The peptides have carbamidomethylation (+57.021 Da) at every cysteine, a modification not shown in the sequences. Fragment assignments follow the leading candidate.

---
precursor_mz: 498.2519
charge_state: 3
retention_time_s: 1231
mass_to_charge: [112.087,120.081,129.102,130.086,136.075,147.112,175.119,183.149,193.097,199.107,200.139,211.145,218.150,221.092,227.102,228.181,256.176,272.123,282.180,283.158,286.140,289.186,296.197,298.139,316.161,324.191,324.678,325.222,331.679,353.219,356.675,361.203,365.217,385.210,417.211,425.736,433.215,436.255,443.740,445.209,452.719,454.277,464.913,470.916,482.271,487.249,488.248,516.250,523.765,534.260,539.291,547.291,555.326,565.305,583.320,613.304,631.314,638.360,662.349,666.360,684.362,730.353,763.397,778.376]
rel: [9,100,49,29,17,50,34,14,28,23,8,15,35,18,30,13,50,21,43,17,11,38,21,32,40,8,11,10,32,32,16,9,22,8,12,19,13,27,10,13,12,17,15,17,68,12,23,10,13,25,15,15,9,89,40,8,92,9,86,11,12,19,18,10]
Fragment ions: 120.081 (b2-NH3^2+), 662.349 (y6), 482.271 (b4), 256.176 (b2), 147.112 (y1), 129.102 (y1-H2O), 583.320 (b5), 218.150 (y2), 298.139 (internal-PEA), 331.679 (y6^2+), 227.102 (internal-PE), 130.086 (y1-NH3), 436.255 (y4), 199.107 (internal-TP), 365.217 (y3), 730.353 (b6), 763.397 (y7), 454.277 (a4), 356.675 (b6-H2O^2+), 547.291 (y5-H2O), 228.181 (a2), 445.209 (internal-PEAF), 666.360 (b6-CH4SO), 112.087 (imm R-NH3), 555.326 (a5), 200.139 (y2-H2O)
Best match: RVPETM(+15.99)TPEAFAK
Match confidence: confident
Alternatives: n/a
Formula: C65H105N17O21S; Mass error: -3.5 ppm; Explained intensity: 50%; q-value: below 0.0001; Observed mass: 1491.734 Da; Order not fixed by the main ion series: R1-V2, P3-E4, P8-E9

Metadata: The protein sample was treated with trypsin for digestion. Run on Q Exactive, fragmented with HCD.